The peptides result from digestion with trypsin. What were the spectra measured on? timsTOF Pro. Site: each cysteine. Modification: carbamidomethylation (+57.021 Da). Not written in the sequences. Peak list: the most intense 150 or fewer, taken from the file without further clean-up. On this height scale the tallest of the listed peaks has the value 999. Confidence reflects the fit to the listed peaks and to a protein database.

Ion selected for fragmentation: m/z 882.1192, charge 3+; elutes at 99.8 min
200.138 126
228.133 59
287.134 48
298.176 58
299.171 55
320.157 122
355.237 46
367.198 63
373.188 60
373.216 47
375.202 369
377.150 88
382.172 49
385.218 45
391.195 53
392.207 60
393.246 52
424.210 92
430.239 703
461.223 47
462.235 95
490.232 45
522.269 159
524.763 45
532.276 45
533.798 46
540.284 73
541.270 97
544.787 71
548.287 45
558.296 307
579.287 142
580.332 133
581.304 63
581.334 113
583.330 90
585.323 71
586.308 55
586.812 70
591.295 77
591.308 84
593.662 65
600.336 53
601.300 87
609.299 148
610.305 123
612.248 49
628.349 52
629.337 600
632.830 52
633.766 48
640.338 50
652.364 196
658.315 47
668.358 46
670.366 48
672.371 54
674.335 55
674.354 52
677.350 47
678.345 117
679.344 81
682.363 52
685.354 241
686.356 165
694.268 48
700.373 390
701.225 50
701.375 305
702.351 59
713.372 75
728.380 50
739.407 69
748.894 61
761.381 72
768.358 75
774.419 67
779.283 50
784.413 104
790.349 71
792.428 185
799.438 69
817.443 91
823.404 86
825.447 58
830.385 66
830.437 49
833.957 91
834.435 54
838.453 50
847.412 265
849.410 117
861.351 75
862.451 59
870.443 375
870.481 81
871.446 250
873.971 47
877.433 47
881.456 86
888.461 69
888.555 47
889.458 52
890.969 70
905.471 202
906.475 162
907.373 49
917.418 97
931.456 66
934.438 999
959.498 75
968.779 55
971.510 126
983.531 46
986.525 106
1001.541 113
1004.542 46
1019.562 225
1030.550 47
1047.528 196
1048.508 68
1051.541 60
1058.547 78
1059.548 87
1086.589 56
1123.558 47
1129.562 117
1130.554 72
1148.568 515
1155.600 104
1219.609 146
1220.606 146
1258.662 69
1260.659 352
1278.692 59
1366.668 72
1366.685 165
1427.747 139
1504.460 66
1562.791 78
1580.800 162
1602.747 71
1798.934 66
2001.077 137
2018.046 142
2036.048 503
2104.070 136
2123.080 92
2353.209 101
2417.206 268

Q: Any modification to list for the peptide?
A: Yes, it has oxidation on M18.

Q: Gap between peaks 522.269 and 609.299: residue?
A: The spacing of 87.030 matches serine (S), whose residue mass is 87.032.

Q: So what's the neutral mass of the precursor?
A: 2643.336 Da. Working: subtract the proton mass 1.00728 from the m/z, then multiply by 3.

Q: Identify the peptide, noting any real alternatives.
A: {"NIFFSPLSISTAFATLSM[Oxidation]AAQGPTR": 0.99}

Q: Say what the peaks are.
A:
373.216: y3
430.239: y4
558.296: y5
629.337: y6
700.373: y7
847.412: y8
424.210: y8(2+)
934.438: y9
1047.528: y10
1148.568: y11
1219.609: y12
1366.685: y13
2036.048: y20
2123.080: y21
2417.206: y23
228.133: b2
375.202: b3
522.269: b4
609.299: b5
1019.562: b9
1278.692: b12
540.284: y5-18
541.270: y5-17
682.363: y7-18
830.385: y8-17
392.207: y8-64(2+)
870.443: y9-64
917.418: y9-17
983.531: y10-64
601.300: y12-18(2+)
761.381: y15-17(2+)
2018.046: y20-18
2353.209: y23-64
591.295: b5-18
888.461: b8-18
1001.541: b9-18
1260.659: b12-18
1580.800: b15-17
200.138: a2
581.304: a5
298.176: SPL internal
377.150: SM[Oxidation]AA internal
391.195: TAFA internal
701.375: y7 13C
871.446: y9-64 13C
889.458: b8-18 13C
1220.606: y12 13C

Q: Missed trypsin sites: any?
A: There are none.

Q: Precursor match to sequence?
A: The m/z calculates to 882.1195, so the error is -0.3 ppm.

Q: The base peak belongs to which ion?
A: m/z: 934.438 | Ion: y9 | Description: the last 9 residues (SMAAQGPTR), charge 1+

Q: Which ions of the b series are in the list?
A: b2, b3, b4, b5, b9 and b12.